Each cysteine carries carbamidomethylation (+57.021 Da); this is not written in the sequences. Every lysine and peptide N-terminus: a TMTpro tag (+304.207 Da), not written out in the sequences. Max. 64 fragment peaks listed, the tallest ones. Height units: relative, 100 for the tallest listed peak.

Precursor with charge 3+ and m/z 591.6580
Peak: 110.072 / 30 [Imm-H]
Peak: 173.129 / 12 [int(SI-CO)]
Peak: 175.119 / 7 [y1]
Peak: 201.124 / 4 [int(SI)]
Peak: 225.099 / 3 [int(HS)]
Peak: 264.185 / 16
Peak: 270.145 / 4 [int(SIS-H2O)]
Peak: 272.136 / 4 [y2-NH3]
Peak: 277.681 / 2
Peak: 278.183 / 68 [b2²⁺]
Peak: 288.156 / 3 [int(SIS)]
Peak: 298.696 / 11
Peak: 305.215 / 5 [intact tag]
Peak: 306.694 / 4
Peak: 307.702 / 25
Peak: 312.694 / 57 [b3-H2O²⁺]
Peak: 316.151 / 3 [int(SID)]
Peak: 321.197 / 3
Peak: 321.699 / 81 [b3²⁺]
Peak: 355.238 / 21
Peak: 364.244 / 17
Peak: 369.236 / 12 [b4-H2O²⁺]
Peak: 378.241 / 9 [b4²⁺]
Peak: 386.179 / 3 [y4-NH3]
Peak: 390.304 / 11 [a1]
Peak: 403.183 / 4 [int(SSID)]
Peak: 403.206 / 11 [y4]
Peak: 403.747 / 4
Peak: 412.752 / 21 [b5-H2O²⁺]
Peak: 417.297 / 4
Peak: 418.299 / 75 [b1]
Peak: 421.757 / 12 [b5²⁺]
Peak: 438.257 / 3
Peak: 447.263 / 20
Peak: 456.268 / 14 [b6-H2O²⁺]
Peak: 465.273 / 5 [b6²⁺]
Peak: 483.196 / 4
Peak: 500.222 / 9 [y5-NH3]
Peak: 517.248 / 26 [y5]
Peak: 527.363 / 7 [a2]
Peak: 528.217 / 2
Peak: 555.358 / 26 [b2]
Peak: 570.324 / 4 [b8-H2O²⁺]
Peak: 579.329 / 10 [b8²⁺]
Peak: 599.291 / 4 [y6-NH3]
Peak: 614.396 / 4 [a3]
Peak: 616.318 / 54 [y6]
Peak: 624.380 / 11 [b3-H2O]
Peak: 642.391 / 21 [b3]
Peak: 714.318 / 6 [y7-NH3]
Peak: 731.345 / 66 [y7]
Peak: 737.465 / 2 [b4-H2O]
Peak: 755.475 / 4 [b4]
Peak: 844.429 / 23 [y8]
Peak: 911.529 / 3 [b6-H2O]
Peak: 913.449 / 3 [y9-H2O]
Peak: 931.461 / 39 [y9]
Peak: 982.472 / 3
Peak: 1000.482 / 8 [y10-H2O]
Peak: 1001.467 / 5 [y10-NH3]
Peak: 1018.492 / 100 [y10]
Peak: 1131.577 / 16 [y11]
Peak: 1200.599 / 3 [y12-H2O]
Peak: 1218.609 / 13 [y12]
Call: LHSISSIDVNGGNR
Certainty: 0.99
PTMs: only the fixed ones
Elemental formula: C68[13C]7H126N22[15N]2O25
Share of listed intensity explained: 87%
Bond coverage: 11 of 13
Source protein: Low-density lipoprotein receptor (Ldlr, P35951)
Residues: 582-595
Observed mass: 1771.952 Da
Stretches of unproven order: G11-N13

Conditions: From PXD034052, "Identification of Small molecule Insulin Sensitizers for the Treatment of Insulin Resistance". Source species: Mus musculus. The study develops a luminescence-based high-throughput assay for GLUT4 translocation and identifies a small-molecule insulin sensitizer that acts through Unc119 proteins, independently of PPAR. Proteomics samples were TMTpro 16-plex labelled, pooled and fractionated, so each run holds a mix of conditions. Proteins were cut into peptides with trypsin. Instrument: Orbitrap Eclipse, HCD.